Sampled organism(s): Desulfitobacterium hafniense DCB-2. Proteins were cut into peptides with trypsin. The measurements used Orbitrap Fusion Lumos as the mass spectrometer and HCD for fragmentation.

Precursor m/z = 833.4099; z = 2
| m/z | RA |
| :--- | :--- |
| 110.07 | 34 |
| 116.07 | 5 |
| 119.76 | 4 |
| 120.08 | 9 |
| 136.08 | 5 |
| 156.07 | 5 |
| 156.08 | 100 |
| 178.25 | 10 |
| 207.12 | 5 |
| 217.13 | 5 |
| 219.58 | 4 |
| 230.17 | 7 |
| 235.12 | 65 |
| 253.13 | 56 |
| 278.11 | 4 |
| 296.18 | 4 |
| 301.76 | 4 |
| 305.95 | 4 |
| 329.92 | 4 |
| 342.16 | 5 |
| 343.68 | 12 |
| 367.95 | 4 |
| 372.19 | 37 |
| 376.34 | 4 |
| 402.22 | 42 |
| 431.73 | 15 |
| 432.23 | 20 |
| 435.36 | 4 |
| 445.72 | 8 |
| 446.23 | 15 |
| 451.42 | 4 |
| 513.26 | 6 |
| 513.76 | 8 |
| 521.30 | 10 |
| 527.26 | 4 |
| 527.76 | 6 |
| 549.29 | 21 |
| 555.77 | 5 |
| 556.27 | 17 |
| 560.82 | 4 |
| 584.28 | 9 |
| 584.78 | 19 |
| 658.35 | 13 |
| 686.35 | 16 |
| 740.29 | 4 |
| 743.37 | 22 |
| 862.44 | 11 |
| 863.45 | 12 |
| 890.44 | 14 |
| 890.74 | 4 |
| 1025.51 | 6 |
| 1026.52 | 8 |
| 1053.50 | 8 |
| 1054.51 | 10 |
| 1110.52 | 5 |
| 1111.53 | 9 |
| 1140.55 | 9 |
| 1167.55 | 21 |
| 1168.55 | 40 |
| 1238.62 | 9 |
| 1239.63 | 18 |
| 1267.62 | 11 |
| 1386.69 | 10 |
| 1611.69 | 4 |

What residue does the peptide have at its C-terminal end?
Histidine (H)

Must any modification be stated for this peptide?
Modified: yes (a TMT 6/10/11-plex tag on the N-terminus).

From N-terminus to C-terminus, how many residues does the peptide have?
Number of residues: 13.

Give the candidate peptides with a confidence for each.
1) (+229.16)-GDFHGFYGGVFPH, very high

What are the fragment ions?
156.08 is y1; 253.13 is y2; 402.22 is b2; 549.29 is b3; 686.35 is b4; 743.37 is b5; 890.44 is b6; 445.72 is b6²⁺; 1053.50 is b7; 527.26 is b7²⁺; 1110.52 is b8; 555.77 is b8²⁺; 1167.55 is b9; 584.28 is b9²⁺; 235.12 is y2-H2O; 521.30 is a3; 658.35 is a4; 862.44 is a6; 1025.51 is a7; 278.11 is YGG internal; 342.16 is FHG internal; 110.07 is Imm-H; 120.08 is Imm-F; 136.08 is Imm-Y; 230.17 is tag ion; 863.45 is a6+i; 1054.51 is b7+i